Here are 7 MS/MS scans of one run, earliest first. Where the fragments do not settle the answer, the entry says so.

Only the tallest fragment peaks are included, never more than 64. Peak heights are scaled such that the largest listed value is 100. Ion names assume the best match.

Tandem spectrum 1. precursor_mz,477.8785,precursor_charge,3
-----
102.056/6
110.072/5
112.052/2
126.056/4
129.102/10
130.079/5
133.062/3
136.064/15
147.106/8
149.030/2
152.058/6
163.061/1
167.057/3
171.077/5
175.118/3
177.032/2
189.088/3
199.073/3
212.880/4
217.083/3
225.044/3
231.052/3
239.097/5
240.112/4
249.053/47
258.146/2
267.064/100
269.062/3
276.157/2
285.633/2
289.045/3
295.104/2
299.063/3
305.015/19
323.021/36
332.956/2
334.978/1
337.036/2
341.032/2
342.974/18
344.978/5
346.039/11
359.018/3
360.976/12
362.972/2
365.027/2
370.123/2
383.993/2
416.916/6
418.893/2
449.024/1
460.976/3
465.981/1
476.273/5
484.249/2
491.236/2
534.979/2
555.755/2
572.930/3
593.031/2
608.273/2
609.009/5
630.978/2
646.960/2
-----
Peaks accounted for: no assignments
Peptide candidates: not identified

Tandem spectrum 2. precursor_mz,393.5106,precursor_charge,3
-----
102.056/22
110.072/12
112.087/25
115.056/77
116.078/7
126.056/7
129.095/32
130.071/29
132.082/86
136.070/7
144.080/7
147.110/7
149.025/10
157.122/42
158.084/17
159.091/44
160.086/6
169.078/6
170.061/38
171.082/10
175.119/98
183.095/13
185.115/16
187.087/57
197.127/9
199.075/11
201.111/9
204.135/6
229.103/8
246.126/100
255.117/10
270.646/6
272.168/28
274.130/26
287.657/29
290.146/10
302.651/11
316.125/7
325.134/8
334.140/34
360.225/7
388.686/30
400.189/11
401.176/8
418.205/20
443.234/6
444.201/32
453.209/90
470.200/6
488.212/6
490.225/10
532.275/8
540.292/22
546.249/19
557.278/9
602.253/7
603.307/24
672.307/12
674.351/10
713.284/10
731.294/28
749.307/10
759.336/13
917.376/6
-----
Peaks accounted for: 175.12 y1 | 290.15 y2 | 418.21 y3 | 287.66 y4^2+ | 388.69 y6^2+ | 453.21 y7^2+ | 546.25 y8^2+ | 401.18 y3-NH3 | 557.28 y4-NH3 | 672.31 y5-NH3 | 759.34 y6-NH3 | 444.20 y7-H2O^2+ | 246.13 a2 | 488.21 int. ESDR | 102.06 immonium E | 112.09 immonium R-NH3 | 159.09 immonium W
Peptide candidates:
* SWESDRQDR [secure, 99%]
Modifications: none | Chemical formula: C47H71N17O19 | Matched intensity: 41% | Cleavages seen: 7 of 8 | Residues the ladder does not order: S4-D5

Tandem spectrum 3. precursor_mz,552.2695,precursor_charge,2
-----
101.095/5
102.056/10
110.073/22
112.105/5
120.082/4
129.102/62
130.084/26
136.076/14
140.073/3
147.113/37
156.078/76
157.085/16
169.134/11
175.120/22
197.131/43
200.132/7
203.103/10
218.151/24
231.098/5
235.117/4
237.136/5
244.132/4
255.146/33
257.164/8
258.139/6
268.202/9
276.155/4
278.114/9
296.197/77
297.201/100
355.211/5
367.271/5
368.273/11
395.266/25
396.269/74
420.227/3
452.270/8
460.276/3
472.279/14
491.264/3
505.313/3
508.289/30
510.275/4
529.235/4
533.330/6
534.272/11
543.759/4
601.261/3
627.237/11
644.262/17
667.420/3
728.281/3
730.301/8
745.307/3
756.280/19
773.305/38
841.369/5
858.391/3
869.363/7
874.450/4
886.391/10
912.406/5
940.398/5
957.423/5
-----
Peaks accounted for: 147.11 y1 | 218.15 y2 | 460.28 y4 | 874.45 y7 | 644.26 b6 | 773.31 b7 | 886.39 b8 | 957.42 b9 | 129.10 y1-H2O | 130.08 y1-NH3 | 745.31 a7 | 858.39 a8 | 543.76 precursor-NH3^2+
Peptide candidates:
* GGDDLWELAK [outside chance, 30%]
* other [favoured, 70%]

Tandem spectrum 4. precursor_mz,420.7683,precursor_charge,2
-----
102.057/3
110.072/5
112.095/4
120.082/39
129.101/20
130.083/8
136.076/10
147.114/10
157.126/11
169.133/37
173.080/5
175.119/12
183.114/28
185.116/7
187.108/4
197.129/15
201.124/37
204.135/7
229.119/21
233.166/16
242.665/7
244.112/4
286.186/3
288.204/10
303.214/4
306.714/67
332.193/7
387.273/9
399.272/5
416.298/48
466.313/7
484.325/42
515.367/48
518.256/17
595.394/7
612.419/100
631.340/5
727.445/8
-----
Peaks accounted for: 147.11 y1 | 303.21 y2 | 416.30 y3 | 515.37 y4 | 612.42 y5 | 306.71 y5^2+ | 727.45 y6 | 229.12 b2 | 129.10 y1-H2O | 286.19 y2-NH3 | 399.27 y3-NH3 | 595.39 y5-NH3 | 201.12 a2 | 169.13 int. PV-CO | 197.13 int. PV | 466.31 int. PVLR
Peptide candidates:
* LDPVLRK [secure, 98%]
Modifications: none | Chemical formula: C38H69N11O10 | Matched intensity: 63% | Cleavages seen: 6 of 6 | Residues the ladder does not order: none

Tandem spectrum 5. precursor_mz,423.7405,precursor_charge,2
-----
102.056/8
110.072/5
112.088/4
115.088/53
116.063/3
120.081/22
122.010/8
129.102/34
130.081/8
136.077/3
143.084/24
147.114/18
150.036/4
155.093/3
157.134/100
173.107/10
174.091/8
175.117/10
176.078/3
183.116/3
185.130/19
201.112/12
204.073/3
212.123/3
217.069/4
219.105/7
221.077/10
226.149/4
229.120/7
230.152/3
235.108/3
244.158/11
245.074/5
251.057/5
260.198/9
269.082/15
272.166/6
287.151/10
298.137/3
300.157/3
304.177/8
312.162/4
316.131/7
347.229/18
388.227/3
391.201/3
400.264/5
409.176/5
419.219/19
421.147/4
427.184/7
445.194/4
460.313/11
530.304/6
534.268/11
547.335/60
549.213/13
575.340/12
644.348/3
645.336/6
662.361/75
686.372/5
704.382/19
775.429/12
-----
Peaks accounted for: 147.11 y1 | 260.20 y2 | 347.23 y3 | 662.36 y5 | 775.43 y6 | 388.23 y6^2+ | 185.13 b2 | 129.10 y1-H2O | 644.35 y5-H2O | 645.34 y5-NH3 | 157.13 a2 | 102.06 immonium E
Peptide candidates:
* AIEWSIK [favoured, 70%]
* other [outside chance, 30%]

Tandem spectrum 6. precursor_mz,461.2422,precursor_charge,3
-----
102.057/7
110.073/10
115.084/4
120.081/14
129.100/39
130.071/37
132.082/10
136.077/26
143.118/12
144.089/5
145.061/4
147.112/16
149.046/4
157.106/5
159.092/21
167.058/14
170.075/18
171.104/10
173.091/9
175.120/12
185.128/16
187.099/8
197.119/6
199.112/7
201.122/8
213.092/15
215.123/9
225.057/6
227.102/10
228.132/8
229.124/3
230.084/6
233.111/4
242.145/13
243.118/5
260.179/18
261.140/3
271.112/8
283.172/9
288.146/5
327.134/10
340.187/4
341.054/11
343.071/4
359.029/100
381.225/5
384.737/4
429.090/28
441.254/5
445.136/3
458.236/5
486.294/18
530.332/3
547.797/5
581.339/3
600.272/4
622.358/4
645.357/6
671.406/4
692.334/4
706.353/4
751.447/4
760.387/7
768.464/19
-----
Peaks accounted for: 147.11 y1 | 486.29 y4 | 671.41 y6 | 768.46 y7 | 384.74 y7^2+ | 547.80 y10^2+ | 751.45 y7-NH3 | 159.09 immonium W
Peptide candidates:
* WTPDNPGKPELK [favoured, 80%]
* other [outside chance, 20%]

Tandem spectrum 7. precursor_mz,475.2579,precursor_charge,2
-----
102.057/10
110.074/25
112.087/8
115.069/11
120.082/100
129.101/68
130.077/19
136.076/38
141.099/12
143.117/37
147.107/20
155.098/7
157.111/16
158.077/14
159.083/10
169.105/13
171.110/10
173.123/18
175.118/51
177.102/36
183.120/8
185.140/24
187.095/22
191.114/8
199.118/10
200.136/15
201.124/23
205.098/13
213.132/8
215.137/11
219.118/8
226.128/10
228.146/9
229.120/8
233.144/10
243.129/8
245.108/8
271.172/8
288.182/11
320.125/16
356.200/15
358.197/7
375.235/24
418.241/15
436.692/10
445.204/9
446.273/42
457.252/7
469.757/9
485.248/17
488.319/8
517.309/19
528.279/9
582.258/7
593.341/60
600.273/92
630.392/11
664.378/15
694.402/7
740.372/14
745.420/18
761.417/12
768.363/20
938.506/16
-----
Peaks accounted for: 175.12 y1 | 418.24 y3 | 517.31 y4 | 630.39 y5 | 745.42 y6 | 205.10 b2 | 320.13 b3 | 177.10 a2 | 112.09 immonium R-NH3 | 120.08 immonium F
Peptide candidates:
* GFDLVKDR [probable, 85%]
* other [outside chance, 15%]
Modifications: none | Chemical formula: C42H68N12O13 | Matched intensity: 23% | Cleavages seen: 5 of 7 | Residues the ladder does not order: G1-F2, K6-D7

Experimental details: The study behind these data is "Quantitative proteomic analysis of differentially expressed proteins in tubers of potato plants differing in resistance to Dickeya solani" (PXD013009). The sample comes from Solanum tuberosum. The study compares tuber proteomes of potato cultivars and diploid Solanum hybrid clones that are highly resistant or susceptible to the soft-rot bacterium Dickeya solani. Tubers were wounded and inoculated with bacteria, mock-inoculated with water, or left intact, and sampled 8 hours later for label-free proteomics. Protein cleavage by trypsin. Analysis was carried out on Q Exactive.